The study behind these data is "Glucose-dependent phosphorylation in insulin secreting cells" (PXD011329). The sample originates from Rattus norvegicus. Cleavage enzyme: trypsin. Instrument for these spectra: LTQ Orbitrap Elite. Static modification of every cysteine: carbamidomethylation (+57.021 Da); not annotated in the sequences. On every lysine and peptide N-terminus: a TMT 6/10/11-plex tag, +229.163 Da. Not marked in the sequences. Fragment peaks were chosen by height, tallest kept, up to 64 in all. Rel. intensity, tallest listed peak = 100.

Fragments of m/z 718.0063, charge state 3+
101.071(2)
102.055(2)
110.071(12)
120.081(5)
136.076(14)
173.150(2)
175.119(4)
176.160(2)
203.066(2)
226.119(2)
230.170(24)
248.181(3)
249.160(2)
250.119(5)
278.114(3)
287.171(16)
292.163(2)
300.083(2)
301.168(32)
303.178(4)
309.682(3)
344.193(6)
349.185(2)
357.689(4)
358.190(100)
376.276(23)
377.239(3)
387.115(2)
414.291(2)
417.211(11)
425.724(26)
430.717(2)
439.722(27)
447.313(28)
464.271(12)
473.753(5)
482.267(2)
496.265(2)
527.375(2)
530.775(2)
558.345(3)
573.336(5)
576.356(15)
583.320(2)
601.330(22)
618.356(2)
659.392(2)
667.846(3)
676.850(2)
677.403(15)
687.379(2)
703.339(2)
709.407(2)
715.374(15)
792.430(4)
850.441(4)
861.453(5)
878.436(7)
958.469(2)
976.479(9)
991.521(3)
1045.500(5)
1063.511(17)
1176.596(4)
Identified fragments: y1 +K (376.276), y2 +A (447.313), y3 +E (576.356), y4 +T (677.403), y5 +D (792.430), b1 +F (377.239), b2 +S (464.271), b3 +H (601.330), b3²⁺ (301.168), b4 +N (715.374), b4²⁺ (358.190), b5 +Y (878.436), b5²⁺ (439.722), b6 +L (991.521), b6²⁺ (496.265), y3-H2O (558.345), y4-H2O (659.392), y6-H3PO4 (861.453), y7-H3PO4 (976.479), y8-H3PO4 (1063.511), y9-H3PO4 (1176.596), b3-H2O (583.320), b3-H2O²⁺ (292.163), b4-H2O²⁺ (349.185), b5-H2O²⁺ (430.717), b7-H2O²⁺ (530.775), a3 (573.336), a4 (687.379), a5 (850.441), SD internal (203.066), NY-CO internal (250.119), NY internal (278.114), Imm-E (102.055), Imm-H (110.071), Imm-F (120.081), Imm-Y (136.076), intact tag (230.170)
ID: FSHNYLSDS(ph)DTEAK (0.60); or FSHNYLS(ph)DSDTEAK (0.35)
The peaks do not settle the modification site.